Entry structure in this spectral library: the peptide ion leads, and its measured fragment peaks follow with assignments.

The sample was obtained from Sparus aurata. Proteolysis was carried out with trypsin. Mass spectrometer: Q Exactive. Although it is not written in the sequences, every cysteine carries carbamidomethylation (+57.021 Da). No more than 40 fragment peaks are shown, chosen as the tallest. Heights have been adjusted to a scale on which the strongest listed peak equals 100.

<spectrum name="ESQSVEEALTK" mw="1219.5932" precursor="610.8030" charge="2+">
<mz>86.096 101.071 102.055 120.080 129.102 130.086 147.112 171.075 173.127 181.059 189.086 198.086 199.070 201.122 216.096 219.148 248.159 260.195 270.107 288.117 309.117 327.128 330.128 355.068 361.242 396.149 414.159 432.279 493.758 561.320 672.352 690.362 745.378 789.430 819.430 834.404 876.461 905.407 963.446 975.469</mz>
<height>78 90 35 48 59 31 57 31 35 16 18 25 34 34 24 35 53 19 17 16 46 44 19 38 22 51 23 31 28 29 21 100 19 40 37 15 77 14 41 16</height>
<assignment>"imm L/I" "imm Q" "a1" "" "y1-H2O" "y1-NH3" "y1" "" "" "" "a2" "SQ-H2O internal" "b2-H2O" "" "SQ internal" "" "y2" "" "" "" "" "b3-H2O" "EEA internal" "" "y3" "" "b4-H2O" "y4" "y9-H2O++" "y5" "y6-H2O" "y6" "" "y7" "" "" "y8" "" "" ""</assignment>
</spectrum>
Match confidence: 0.99